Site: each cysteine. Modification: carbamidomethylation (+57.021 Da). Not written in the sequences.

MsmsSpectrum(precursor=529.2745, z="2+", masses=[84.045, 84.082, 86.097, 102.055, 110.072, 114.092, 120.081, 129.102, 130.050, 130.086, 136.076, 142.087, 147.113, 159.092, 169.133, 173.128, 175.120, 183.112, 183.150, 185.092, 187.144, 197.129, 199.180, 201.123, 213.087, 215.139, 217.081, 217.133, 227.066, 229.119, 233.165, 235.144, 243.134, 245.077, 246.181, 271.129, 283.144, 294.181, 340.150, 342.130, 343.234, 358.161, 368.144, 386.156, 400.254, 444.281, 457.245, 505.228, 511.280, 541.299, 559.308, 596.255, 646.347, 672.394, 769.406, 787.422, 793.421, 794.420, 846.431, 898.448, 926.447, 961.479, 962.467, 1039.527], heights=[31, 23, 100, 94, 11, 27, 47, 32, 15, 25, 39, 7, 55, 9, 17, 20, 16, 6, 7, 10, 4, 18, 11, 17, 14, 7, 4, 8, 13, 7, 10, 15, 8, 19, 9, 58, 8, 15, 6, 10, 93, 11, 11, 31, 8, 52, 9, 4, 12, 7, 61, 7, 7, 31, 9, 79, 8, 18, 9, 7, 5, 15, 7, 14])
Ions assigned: 147.113 (y1 +K); 246.181 (y2 +V); 343.234 (y3 +P); 444.281 (y4 +T); 559.308 (y5 +D); 672.394 (y6 +L); 787.422 (y7 +D); 142.087 (b1 +(fo)-I); 271.129 (b2 +E); 386.156 (b3 +D); 129.102 (y1-H2O); 130.086 (y1-NH3); 541.299 (y5-H2O); 769.406 (y7-H2O); 898.448 (y8-H2O); 368.144 (b3-H2O); 596.255 (b5-H2O); 114.092 (a1); 243.134 (a2); 358.161 (a3); 169.133 (int PV-CO); 197.129 (int PV); 201.123 (int DL-CO); 217.081 (int DT); 227.066 (int ED-H2O); 229.119 (int DL); 245.077 (int ED); 84.045 (Imm-E-H2O); 84.082 (Imm-K-NH3); 86.097 (Imm-L/I); 102.055 (Imm-E)
Putative peptide: (fo)-IEDLDTPVK
Confidence in the match: 0.65
Precursor neutral mass: 1056.534 Da

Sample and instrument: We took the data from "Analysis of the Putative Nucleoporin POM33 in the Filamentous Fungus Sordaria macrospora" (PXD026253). Sample: Sordaria macrospora. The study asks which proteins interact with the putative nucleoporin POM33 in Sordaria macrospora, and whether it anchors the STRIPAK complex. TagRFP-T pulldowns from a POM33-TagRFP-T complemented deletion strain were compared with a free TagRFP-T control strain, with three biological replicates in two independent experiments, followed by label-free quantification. Sample details: material: mycelium; medium: biomalt maize medium (BMM), liquid; time: 3 days growth; extract: anti-TagRFP-T pulldown, in-gel tryptic digest. Enzyme used for proteolysis: trypsin. What were the spectra measured on? Q Exactive HF. Charge deconvolution was applied to those fragments whose charge was readable.